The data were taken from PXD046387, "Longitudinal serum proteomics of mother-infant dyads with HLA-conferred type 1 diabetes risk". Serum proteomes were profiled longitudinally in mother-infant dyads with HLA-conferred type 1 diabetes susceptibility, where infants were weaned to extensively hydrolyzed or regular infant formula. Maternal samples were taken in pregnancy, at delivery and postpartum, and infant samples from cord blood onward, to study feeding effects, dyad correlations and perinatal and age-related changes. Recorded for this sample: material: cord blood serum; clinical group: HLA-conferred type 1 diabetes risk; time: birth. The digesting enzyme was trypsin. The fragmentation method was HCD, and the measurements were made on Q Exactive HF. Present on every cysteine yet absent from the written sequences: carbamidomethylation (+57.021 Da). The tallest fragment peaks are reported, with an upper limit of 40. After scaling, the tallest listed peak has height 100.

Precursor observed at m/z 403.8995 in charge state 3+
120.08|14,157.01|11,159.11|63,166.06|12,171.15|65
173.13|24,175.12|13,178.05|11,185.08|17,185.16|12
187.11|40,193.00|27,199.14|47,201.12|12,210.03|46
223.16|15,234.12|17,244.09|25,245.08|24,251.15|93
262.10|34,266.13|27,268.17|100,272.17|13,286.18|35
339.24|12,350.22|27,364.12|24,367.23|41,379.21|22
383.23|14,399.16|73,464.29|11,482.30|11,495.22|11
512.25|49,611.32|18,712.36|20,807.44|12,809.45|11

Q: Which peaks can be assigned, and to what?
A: y(2) at 262.10; y(3) at 399.16; y(4) at 512.25; y(5) at 611.32; y(6) at 712.36; b(2) at 199.14; b(3) at 286.18; y(2)-H2O at 244.09; y(2)-NH3 at 245.08; y(4)-NH3 at 495.22; y(7)-H2O at 807.44; b(3)-H2O at 268.17; b(4)-H2O at 367.23; a(2) at 171.15; int VS-CO at 159.11; int TV-CO at 173.13; int VS at 187.11; int TV at 201.12; int LH-CO at 223.16; int LH at 251.15; int HQ at 266.13; int VLH at 350.22; int LHQ at 379.21

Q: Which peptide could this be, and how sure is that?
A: VVSVLTVLHQD
P(correct): 99%
Lower-ranked matches: -

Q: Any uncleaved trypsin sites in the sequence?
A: None were missed.

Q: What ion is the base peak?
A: It is b(3)-H2O at m/z 268.17: the first 3 residues (VVS), charge 1+ after loss of water.

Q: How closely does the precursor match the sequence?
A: A theoretical m/z of 403.8994 puts the error at +0.2 ppm.